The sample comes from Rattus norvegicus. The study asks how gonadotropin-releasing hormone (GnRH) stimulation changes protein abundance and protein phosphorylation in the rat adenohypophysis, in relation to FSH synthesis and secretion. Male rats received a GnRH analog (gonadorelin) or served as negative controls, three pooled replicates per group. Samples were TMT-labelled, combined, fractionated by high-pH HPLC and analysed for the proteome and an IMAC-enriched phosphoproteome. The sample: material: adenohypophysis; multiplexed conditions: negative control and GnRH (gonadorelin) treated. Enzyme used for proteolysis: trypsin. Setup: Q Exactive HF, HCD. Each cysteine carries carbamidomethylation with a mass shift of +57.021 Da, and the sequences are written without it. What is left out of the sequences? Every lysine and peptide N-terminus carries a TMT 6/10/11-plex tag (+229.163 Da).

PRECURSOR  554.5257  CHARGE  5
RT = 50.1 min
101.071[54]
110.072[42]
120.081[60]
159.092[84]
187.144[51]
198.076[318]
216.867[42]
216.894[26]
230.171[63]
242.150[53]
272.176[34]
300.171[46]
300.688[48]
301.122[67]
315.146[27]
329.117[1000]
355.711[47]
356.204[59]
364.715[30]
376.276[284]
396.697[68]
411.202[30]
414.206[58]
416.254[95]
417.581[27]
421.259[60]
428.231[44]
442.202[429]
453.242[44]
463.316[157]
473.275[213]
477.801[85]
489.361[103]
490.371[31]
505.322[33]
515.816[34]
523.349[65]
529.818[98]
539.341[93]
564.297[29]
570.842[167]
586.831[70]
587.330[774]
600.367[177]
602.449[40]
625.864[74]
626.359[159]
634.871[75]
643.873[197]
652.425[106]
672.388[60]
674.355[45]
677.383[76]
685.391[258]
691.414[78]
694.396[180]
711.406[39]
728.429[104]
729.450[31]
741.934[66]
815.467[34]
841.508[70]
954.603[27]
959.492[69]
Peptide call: EKDNIDITLQWLIQHSK
Assignment confidence: 99%
Elemental formula: C117[13C]12H209N28[15N]3O35; Calculated monoisotopic mass: 2767.5841 Da; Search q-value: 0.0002; Neutral mass: 2767.592 Da
Assignments:
101.071[54] = immonium Q
110.072[42] = immonium H
120.081[60] = unknown
159.092[84] = immonium W
187.144[51] = unknown
198.076[318] = unknown
216.867[42] = unknown
216.894[26] = unknown
230.171[63] = tag ion
242.150[53] = int LQ
272.176[34] = int WL-CO
300.171[46] = int WL
300.688[48] = y3^2+
301.122[67] = unknown
315.146[27] = int QW
329.117[1000] = unknown
355.711[47] = y4-H2O^2+
356.204[59] = y4-NH3^2+
364.715[30] = y4^2+
376.276[284] = y1
396.697[68] = unknown
411.202[30] = unknown
414.206[58] = unknown
416.254[95] = b3^2+
417.581[27] = unknown
421.259[60] = y5^2+
428.231[44] = int LQW
442.202[429] = unknown
453.242[44] = unknown
463.316[157] = unknown
473.275[213] = b4^2+
477.801[85] = y6^2+
489.361[103] = unknown
490.371[31] = unknown
505.322[33] = unknown
515.816[34] = unknown
523.349[65] = unknown
529.818[98] = b5^2+
539.341[93] = unknown
564.297[29] = unknown
570.842[167] = y7^2+
586.831[70] = unknown
587.330[774] = b6^2+
600.367[177] = y3
602.449[40] = unknown
625.864[74] = y8-H2O^2+
626.359[159] = y8-NH3^2+
634.871[75] = y8^2+
643.873[197] = b7^2+
652.425[106] = unknown
672.388[60] = unknown
674.355[45] = unknown
677.383[76] = unknown
685.391[258] = b8-H2O^2+
691.414[78] = y9^2+
694.396[180] = b8^2+
711.406[39] = y4-NH3
728.429[104] = y4
729.450[31] = unknown
741.934[66] = y10^2+
815.467[34] = unknown
841.508[70] = y5
954.603[27] = y6
959.492[69] = unknown